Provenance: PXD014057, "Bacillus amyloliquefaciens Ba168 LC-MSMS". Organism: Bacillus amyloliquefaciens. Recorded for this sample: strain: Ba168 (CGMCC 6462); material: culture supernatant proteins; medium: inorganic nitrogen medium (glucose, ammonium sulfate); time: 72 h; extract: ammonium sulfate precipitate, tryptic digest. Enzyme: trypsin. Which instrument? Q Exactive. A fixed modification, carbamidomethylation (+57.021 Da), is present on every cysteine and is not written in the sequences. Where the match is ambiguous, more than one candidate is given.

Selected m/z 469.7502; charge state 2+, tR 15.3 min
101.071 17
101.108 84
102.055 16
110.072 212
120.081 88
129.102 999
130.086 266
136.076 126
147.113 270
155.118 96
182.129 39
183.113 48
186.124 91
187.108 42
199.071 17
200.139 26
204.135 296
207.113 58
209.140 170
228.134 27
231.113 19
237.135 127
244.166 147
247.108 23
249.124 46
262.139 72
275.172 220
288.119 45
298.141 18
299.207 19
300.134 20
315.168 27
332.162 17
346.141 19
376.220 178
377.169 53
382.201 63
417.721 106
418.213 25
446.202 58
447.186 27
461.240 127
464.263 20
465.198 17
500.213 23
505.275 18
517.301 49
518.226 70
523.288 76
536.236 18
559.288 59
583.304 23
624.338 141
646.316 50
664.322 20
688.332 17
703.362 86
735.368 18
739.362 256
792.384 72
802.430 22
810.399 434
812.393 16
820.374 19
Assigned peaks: {"147.113": "y1 +K", "204.135": "y2 +G", "275.172": "y3 +A", "376.220": "y4 +T", "523.288": "y5 +F", "624.338": "y6 +T", "739.362": "y7 +D", "810.399": "y8 +A", "200.139": "b2 +KA", "315.168": "b3 +D", "735.368": "b7", "792.384": "b8 +G", "129.102": "y1-H2O", "130.086": "y1-NH3", "186.124": "y2-H2O", "187.108": "y2-NH3", "505.275": "y5-H2O", "182.129": "b2-H2O", "183.113": "b2-NH3", "298.141": "b3-NH3", "646.316": "b6-H2O", "101.108": "a1", "461.240": "precursor-NH3++", "231.113": "internal TF-H2O", "249.124": "internal TF", "288.119": "internal ADT", "465.198": "internal DTFT", "120.081": "imm(F)"}
Potential peptides:
1. KADTFTAGK	99%
Molecular formula: C41H67N11O14 | Calculated monoisotopic mass: 937.4869 Da | Precursor error: -1.1 ppm | Matched intensity: 67% | Backbone bonds with an ion: 8 of 8 | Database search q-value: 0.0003
Probable second peptide in the scan: HVAGVVDDK (2+, m/z 470.25): b2 237.135, y2 262.139, y3 377.169, b5 464.263, y7 703.362, y8 802.430